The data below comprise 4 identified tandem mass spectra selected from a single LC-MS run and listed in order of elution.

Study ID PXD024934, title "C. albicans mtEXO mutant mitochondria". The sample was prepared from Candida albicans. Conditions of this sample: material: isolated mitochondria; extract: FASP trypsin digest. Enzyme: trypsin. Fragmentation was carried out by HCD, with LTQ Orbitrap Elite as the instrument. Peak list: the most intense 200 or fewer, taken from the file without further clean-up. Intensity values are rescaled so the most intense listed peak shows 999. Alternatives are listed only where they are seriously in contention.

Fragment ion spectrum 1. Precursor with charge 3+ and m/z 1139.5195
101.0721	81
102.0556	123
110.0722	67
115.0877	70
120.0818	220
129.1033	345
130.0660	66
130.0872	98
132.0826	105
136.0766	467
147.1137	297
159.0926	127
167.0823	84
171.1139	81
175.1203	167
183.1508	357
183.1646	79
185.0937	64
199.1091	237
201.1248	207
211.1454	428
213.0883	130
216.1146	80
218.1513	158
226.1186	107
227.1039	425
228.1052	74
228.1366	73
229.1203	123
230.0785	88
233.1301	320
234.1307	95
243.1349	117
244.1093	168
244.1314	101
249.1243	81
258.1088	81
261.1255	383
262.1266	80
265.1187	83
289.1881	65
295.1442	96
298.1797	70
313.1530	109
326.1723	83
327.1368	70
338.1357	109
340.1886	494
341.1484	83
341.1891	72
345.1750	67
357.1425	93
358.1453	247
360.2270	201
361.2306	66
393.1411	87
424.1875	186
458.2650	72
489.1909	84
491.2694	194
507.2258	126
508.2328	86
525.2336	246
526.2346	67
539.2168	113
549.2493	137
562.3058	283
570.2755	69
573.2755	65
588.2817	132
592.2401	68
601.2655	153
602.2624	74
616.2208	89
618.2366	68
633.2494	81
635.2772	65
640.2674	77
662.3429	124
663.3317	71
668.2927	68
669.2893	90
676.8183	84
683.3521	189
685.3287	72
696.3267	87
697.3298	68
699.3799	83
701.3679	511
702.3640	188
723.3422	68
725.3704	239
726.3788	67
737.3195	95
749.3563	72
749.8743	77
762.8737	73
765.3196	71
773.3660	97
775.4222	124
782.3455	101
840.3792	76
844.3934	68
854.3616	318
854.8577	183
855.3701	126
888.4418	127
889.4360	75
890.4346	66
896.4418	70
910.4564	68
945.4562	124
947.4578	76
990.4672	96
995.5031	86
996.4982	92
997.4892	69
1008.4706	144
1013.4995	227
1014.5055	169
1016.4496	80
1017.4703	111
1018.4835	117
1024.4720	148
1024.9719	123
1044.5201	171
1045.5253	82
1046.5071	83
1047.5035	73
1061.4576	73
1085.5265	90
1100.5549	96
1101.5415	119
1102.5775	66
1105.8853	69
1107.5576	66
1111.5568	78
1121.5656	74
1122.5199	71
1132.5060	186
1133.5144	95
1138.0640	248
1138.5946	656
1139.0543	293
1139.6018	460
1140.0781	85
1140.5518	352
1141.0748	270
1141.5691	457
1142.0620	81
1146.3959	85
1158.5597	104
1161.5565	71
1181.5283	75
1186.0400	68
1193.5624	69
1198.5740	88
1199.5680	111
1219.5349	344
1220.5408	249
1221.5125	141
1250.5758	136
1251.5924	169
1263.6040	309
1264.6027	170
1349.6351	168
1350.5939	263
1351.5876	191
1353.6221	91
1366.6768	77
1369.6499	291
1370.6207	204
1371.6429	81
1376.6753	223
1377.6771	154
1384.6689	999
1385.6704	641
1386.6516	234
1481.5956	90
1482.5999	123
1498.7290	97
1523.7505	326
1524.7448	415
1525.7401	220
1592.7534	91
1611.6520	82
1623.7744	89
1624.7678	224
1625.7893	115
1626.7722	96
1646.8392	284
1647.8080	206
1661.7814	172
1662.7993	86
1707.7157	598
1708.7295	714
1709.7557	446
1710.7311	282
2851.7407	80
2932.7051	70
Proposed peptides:
1. GWTDKLPTNPDGSPLEPEMMSDEYYAMAAAK at M+1 (prob. 99%)
PTMs: none; Calculated mass: 3414.5094 Da; Matched intensity: 32%; Organism: Candida albicans
Ions assigned:
m/z 102.0556: immonium E
m/z 129.1033: y1-H2O
m/z 130.0872: y1-NH3
m/z 136.0766: immonium Y
m/z 147.1137: y1
m/z 159.0926: immonium W
m/z 201.1248: y2-NH3
m/z 216.1146: a2
m/z 218.1513: y2
m/z 244.1093: b2
m/z 289.1881: y3
m/z 295.1442: int(PTN-H2O)
m/z 298.1797: int(SPL)
m/z 313.1530: int(PTN)
m/z 340.1886: int(PLE)
m/z 341.1891: int(PLE) isotope
m/z 357.1425: int(PDGS)
m/z 358.1453: int(PEM)
m/z 360.2270: y4
m/z 361.2306: y4 isotope
m/z 458.2650: int(TDKL)
m/z 491.2694: y5
m/z 525.2336: int(PTNPD)
m/z 526.2346: int(PTNPD) isotope
m/z 562.3058: y6
m/z 570.2755: b5-H2O
m/z 588.2817: b5
m/z 601.2655: y11-H2O++
m/z 676.8183: b13-NH3++
m/z 683.3521: b6-H2O
m/z 685.3287: b13++
m/z 697.3298: int(PLEPEM)
m/z 701.3679: b6
m/z 725.3704: y7
m/z 726.3788: y7 isotope
m/z 854.3616: y15++
m/z 854.8577: y15++ isotope
m/z 888.4418: y8
m/z 995.5031: b9-H2O
m/z 996.4982: b9-H2O isotope
m/z 1017.4703: y9
m/z 1024.4720: b19-H2O++
m/z 1024.9719: b19-H2O++ isotope
m/z 1132.5060: y10
m/z 1133.5144: y10 isotope
m/z 1219.5349: y11
m/z 1220.5408: y11 isotope
m/z 1350.5939: y12
m/z 1351.5876: y12 isotope
m/z 1369.6499: b13
m/z 1707.7157: y15
m/z 1708.7295: y15 isotope

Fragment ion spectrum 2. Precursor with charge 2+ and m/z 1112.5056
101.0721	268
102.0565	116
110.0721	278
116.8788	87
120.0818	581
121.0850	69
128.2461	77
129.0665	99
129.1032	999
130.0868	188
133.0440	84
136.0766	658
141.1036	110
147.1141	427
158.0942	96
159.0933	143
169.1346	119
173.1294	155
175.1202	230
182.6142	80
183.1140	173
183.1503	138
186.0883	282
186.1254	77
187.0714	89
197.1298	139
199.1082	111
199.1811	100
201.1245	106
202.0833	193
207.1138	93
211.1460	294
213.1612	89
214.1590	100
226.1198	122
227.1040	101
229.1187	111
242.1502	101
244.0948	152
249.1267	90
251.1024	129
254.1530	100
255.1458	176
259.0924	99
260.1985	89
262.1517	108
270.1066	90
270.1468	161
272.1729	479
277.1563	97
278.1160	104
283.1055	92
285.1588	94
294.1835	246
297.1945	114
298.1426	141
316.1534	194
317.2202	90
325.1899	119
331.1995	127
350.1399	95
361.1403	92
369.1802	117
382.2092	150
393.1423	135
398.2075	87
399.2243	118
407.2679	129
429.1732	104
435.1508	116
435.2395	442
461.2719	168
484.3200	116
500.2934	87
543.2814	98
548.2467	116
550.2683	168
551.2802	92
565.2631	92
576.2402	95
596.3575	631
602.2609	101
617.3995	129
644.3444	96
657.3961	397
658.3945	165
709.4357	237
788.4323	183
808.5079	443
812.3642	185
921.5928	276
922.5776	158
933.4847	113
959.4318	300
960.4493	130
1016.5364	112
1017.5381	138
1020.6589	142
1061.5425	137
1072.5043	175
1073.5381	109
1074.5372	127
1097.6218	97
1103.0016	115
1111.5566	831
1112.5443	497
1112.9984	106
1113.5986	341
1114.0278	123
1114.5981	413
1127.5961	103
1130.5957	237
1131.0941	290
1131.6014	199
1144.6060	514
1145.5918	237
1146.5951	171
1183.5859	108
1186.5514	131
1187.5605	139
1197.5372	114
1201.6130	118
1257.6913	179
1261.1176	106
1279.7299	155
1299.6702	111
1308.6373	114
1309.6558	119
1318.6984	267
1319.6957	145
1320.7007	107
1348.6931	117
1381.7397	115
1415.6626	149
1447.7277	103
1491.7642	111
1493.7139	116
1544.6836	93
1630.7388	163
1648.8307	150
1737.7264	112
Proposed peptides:
1. ISDYNSEDINLFFDDYPR at M+1 (prob. 95%)
PTMs: none; Calculated mass: 2221.9804 Da; Matched intensity: 21%; Organism: Candida albicans
Ions assigned:
m/z 102.0565: immonium E
m/z 120.0818: immonium F
m/z 121.0850: immonium F isotope
m/z 136.0766: immonium Y
m/z 158.0942: y1-NH3
m/z 173.1294: a2
m/z 175.1202: y1
m/z 183.1140: b2-H2O
m/z 201.1245: b2
m/z 255.1458: y2-NH3
m/z 272.1729: y2
m/z 298.1426: b3-H2O
m/z 316.1534: b3
m/z 393.1423: int(DYN)
m/z 435.2395: y3
m/z 550.2683: y4
m/z 576.2402: b5-NH3
m/z 812.3642: y6
m/z 959.4318: y7
m/z 1072.5043: y8
m/z 1103.0016: prec-H2O++
m/z 1186.5514: y9
m/z 1187.5605: y9 isotope
m/z 1299.6702: y10
m/z 1630.7388: y13

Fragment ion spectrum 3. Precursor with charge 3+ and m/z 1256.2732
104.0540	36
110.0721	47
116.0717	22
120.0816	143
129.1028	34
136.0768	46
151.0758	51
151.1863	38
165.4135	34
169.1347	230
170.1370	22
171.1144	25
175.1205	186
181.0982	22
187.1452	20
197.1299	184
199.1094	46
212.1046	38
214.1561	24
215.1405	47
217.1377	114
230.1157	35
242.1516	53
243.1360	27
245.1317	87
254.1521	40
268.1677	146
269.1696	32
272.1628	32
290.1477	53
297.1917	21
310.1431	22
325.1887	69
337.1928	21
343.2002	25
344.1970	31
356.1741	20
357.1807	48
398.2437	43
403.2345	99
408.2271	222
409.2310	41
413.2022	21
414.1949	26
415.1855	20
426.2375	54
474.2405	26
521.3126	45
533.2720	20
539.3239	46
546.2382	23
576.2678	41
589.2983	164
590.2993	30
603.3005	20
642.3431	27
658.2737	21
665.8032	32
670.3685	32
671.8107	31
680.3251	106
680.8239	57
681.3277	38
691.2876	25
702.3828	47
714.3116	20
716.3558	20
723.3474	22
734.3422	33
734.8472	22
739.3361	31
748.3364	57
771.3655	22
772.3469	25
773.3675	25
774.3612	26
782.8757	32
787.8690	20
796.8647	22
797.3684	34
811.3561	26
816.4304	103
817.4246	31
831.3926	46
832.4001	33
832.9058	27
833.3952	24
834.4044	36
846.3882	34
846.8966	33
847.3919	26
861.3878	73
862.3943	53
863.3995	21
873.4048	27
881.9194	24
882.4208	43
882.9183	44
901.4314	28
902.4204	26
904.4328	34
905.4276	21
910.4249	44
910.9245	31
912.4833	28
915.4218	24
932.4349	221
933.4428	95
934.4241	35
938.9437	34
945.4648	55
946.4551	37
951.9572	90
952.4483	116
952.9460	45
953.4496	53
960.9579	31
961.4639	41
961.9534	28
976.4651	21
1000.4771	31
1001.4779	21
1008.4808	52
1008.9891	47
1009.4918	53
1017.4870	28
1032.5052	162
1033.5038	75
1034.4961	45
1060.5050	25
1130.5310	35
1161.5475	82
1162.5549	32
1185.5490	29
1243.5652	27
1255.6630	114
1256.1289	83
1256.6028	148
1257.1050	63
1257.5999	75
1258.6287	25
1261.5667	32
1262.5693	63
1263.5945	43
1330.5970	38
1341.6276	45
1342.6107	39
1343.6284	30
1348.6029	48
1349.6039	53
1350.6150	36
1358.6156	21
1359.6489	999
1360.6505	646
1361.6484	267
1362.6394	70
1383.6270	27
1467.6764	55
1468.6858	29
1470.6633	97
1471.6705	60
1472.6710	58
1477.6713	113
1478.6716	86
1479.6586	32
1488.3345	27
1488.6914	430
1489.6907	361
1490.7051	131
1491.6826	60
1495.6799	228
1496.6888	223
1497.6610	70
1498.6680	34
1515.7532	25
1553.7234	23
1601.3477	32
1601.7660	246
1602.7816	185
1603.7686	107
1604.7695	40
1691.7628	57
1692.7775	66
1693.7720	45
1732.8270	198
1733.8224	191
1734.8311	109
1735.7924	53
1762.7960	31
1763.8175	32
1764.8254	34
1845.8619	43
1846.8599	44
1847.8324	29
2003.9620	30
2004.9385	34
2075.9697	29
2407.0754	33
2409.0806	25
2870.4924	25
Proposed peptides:
1. LQDYGFHAPTMSFPVAGTLMIEPTESENLGELDR at M+1 (prob. 99%)
PTMs: none; Calculated mass: 3764.7702 Da; Matched intensity: 76%; Organism: Candida albicans
Ions assigned:
m/z 104.0540: immonium M
m/z 110.0721: immonium H
m/z 120.0816: immonium F
m/z 136.0768: immonium Y
m/z 169.1347: int(PV-CO)
m/z 170.1370: int(PV-CO) isotope
m/z 171.1144: int(VA)
m/z 175.1205: y1
m/z 181.0982: int(PT-H2O)
m/z 187.1452: int(TL-CO)
m/z 197.1299: int(PV)
m/z 199.1094: int(PT)
m/z 212.1046: int(AGT-H2O)
m/z 214.1561: a2
m/z 215.1405: int(TL)
m/z 230.1157: int(AGT)
m/z 242.1516: b2
m/z 243.1360: int(IE)
m/z 245.1317: int(FP)
m/z 254.1521: int(GTL-H2O)
m/z 268.1677: int(PVA)
m/z 269.1696: int(PVA) isotope
m/z 272.1628: int(GTL)
m/z 290.1477: y2
m/z 325.1887: int(PVAG)
m/z 343.2002: int(AGTL)
m/z 344.1970: int(FPV)
m/z 356.1741: int(FHA)
m/z 357.1807: b3
m/z 403.2345: y3
m/z 415.1855: int(PTES)
m/z 426.2375: int(PVAGT)
m/z 539.3239: int(PVAGTL)
m/z 589.2983: y5
m/z 590.2993: y5 isotope
m/z 658.2737: int(PTESEN)
m/z 665.8032: b12-H2O++
m/z 671.8107: y12-NH3++
m/z 680.3251: y12++
m/z 680.8239: y12++ isotope
m/z 681.3277: y12++ 2nd isotope
m/z 702.3828: y6
m/z 739.3361: b13-H2O++
m/z 748.3364: b13++
m/z 787.8690: b14-H2O++
m/z 796.8647: b14++
m/z 797.3684: b14++ isotope
m/z 816.4304: y7
m/z 833.3952: a7
m/z 834.4044: a7 isotope
m/z 846.3882: b15++
m/z 846.8966: b15++ isotope
m/z 847.3919: b15++ 2nd isotope
m/z 861.3878: b7
m/z 862.3943: b7 isotope
m/z 863.3995: b7 2nd isotope
m/z 873.4048: b16-NH3++
m/z 881.9194: b16++
m/z 882.4208: b16++ isotope
m/z 882.9183: b16++ 2nd isotope
m/z 901.4314: b17-H2O++
m/z 904.4328: a8
m/z 910.4249: b17++
m/z 910.9245: b17++ isotope
m/z 915.4218: b8-NH3
m/z 932.4349: b8
m/z 933.4428: b8 isotope
m/z 945.4648: y8
m/z 951.9572: b18-H2O++
m/z 952.4483: b18-NH3++
m/z 952.9460: b18-NH3++ isotope
m/z 953.4496: b18-NH3++ 2nd isotope
m/z 960.9579: b18++
m/z 961.4639: b18++ isotope
m/z 1008.4808: b19-H2O++
m/z 1008.9891: b19-H2O++ isotope
m/z 1009.4918: b19-H2O++ 2nd isotope
m/z 1017.4870: b19++
m/z 1032.5052: y9
m/z 1033.5038: y9 isotope
m/z 1130.5310: b10
m/z 1161.5475: y10
m/z 1162.5549: y10 isotope
m/z 1243.5652: b11-H2O
m/z 1261.5667: b11
m/z 1262.5693: y11
m/z 1330.5970: b12-H2O
m/z 1341.6276: y12-H2O
m/z 1342.6107: y12-NH3
m/z 1348.6029: b12
m/z 1349.6039: b12 isotope
m/z 1350.6150: b12 2nd isotope
m/z 1359.6489: y12
m/z 1360.6505: y12 isotope
m/z 1361.6484: y12 2nd isotope
m/z 1467.6764: a13
m/z 1468.6858: a13 isotope
m/z 1470.6633: y13-H2O
m/z 1471.6705: y13-H2O isotope
m/z 1472.6710: y13-H2O 2nd isotope
m/z 1477.6713: b13-H2O
m/z 1478.6716: b13-H2O isotope
m/z 1488.6914: y13
m/z 1489.6907: y13 isotope
m/z 1490.7051: y13 2nd isotope
m/z 1495.6799: b13
m/z 1496.6888: b13 isotope
m/z 1601.7660: y14
m/z 1602.7816: y14 isotope
m/z 1691.7628: b15
m/z 1692.7775: b15 isotope
m/z 1693.7720: b15 2nd isotope
m/z 1732.8270: y15
m/z 1733.8224: y15 isotope
m/z 1734.8311: a16
m/z 1762.7960: b16
m/z 1845.8619: y16
m/z 1846.8599: y16 isotope
m/z 2003.9620: y18

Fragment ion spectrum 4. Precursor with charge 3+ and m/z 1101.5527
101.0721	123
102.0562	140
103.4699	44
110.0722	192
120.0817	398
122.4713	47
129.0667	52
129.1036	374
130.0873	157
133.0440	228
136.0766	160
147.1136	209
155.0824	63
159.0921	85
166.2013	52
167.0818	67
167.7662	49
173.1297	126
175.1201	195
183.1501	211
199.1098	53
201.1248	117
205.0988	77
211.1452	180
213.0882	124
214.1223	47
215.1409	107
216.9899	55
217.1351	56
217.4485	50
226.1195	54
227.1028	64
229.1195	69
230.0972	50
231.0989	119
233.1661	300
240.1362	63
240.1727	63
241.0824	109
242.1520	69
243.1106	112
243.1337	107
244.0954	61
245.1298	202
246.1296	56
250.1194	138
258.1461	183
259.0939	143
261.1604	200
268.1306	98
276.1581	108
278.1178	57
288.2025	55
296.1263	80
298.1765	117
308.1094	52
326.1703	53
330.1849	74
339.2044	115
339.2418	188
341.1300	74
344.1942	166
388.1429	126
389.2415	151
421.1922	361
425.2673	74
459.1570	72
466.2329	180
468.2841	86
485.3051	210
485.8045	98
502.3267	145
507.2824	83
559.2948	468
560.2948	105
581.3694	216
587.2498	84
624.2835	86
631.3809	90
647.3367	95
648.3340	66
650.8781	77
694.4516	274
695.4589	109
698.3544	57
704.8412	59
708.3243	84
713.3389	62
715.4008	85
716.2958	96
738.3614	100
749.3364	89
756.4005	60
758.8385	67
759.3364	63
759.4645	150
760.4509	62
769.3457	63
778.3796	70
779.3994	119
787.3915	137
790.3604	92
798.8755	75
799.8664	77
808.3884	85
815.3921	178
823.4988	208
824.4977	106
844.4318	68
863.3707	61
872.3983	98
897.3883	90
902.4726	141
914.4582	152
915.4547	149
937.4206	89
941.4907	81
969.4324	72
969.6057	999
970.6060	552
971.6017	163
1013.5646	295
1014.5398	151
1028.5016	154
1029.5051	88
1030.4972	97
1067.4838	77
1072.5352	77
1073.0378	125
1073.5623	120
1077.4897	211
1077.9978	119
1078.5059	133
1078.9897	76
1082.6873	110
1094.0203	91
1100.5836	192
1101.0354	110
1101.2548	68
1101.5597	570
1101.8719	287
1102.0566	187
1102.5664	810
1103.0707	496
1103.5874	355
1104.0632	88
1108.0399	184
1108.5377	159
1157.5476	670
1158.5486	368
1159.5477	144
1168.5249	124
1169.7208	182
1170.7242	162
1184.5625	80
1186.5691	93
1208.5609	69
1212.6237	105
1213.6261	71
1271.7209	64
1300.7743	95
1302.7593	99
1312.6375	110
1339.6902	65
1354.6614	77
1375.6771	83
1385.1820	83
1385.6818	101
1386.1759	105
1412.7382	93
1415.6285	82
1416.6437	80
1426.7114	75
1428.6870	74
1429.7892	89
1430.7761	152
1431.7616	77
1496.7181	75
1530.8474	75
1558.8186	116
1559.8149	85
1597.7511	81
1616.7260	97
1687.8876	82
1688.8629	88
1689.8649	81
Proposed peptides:
1. LFC(cam)ISGHVNEPC(cam)TVEEEMSIPLKELLEK at M+1 (prob. 99%)
PTMs: carbamidomethylation on C3 and carbamidomethylation on C12; Calculated mass: 3300.6080 Da; Matched intensity: 38%; Organism: Candida albicans
Ions assigned:
m/z 102.0562: immonium E
m/z 110.0722: immonium H
m/z 120.0817: immonium F
m/z 129.1036: y1-H2O
m/z 130.0873: y1-NH3
m/z 133.0440: immonium C(cam)
m/z 147.1136: y1
m/z 233.1661: a2
m/z 258.1461: y2-H2O
m/z 261.1604: b2
m/z 276.1581: y2
m/z 298.1765: int(SIP)
m/z 339.2418: int(PLK)
m/z 389.2415: y3
m/z 421.1922: b3
m/z 468.2841: int(PLKE)
m/z 485.3051: y8++
m/z 485.8045: y8++ isotope
m/z 502.3267: y4
m/z 581.3694: int(PLKEL)
m/z 587.2498: int(PC(cam)TVE)
m/z 650.8781: y11++
m/z 694.4516: int(PLKELL)
m/z 695.4589: int(PLKELL) isotope
m/z 715.4008: y12++
m/z 716.2958: int(PC(cam)TVEE)
m/z 749.3364: b13-H2O++
m/z 759.4645: y6
m/z 787.3915: a7
m/z 798.8755: b14-H2O++
m/z 815.3921: b7
m/z 872.3983: b15++
m/z 914.4582: b8
m/z 915.4547: b8 isotope
m/z 969.6057: y8
m/z 970.6060: y8 isotope
m/z 971.6017: y8 2nd isotope
m/z 1028.5016: b9
m/z 1029.5051: b9 isotope
m/z 1082.6873: y9
m/z 1157.5476: b10
m/z 1158.5486: b10 isotope
m/z 1159.5477: b10 2nd isotope
m/z 1169.7208: y10
m/z 1170.7242: y10 isotope
m/z 1375.6771: y24-H2O++
m/z 1687.8876: y14